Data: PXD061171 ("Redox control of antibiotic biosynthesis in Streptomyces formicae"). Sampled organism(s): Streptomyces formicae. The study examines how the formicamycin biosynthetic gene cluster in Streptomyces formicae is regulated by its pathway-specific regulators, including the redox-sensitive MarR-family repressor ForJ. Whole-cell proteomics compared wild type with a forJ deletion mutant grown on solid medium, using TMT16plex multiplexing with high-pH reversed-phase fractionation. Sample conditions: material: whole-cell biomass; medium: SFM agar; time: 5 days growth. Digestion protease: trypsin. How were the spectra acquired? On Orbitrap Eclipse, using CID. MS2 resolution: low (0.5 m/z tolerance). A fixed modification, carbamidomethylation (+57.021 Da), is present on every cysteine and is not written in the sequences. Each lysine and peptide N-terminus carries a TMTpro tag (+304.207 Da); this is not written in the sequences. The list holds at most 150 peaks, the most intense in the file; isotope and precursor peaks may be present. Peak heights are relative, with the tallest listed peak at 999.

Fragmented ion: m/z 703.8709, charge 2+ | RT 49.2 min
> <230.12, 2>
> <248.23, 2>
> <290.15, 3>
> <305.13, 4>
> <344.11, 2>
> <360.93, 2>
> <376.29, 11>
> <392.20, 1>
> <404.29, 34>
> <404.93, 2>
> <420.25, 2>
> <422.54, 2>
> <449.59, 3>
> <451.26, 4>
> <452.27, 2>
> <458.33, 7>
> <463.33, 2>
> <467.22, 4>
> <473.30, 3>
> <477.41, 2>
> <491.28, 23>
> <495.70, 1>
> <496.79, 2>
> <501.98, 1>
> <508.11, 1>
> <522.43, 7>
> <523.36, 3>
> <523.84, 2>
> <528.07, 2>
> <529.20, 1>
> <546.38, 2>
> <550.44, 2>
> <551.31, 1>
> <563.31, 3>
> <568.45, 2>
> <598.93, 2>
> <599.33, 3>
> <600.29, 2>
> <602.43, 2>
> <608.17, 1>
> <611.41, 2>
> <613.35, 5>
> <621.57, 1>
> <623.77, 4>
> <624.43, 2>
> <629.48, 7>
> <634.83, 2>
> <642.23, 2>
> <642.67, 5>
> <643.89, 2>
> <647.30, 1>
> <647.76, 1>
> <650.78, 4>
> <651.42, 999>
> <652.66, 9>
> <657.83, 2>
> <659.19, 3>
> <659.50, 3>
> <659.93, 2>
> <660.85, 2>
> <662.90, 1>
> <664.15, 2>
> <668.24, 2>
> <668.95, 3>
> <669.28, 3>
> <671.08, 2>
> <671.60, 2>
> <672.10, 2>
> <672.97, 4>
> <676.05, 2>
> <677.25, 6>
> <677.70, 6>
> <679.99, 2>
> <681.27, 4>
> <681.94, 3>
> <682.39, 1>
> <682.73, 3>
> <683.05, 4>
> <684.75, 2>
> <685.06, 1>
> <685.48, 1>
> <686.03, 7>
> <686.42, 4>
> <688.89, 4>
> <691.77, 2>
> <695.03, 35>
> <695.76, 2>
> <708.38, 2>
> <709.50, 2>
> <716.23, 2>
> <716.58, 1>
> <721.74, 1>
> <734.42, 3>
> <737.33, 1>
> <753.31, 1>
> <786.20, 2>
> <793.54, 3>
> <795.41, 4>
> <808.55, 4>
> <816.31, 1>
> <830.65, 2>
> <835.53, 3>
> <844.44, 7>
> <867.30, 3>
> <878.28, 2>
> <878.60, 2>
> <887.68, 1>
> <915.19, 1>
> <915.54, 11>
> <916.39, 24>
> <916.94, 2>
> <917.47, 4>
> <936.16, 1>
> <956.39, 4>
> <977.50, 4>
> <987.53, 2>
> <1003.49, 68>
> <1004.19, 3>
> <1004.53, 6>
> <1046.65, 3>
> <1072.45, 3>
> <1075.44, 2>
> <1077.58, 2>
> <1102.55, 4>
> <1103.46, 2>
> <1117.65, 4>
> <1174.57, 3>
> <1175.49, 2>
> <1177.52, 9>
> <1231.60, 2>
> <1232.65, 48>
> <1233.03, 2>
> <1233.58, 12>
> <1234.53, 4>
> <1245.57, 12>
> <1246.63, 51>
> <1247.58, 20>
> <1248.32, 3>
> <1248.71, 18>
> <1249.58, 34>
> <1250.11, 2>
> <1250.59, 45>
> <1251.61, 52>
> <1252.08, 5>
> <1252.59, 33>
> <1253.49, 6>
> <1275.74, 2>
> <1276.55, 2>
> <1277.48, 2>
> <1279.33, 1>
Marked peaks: 916.39 y8 | 1003.49 y9 | 404.29 b1 | 491.28 b2 | 1232.65 b9 | 695.03 precursor-H2O 2+
Top hit: VSPQQAMADR [85%]
Mods: only the fixed ones
Chemical formula: C52[13C]7H100N16[15N]2O19S
Error: -2.6 ppm
Intensity explained: 12%
Bonds covered: 3 of 9
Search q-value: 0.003
Order not shown by the fragments: P3-D9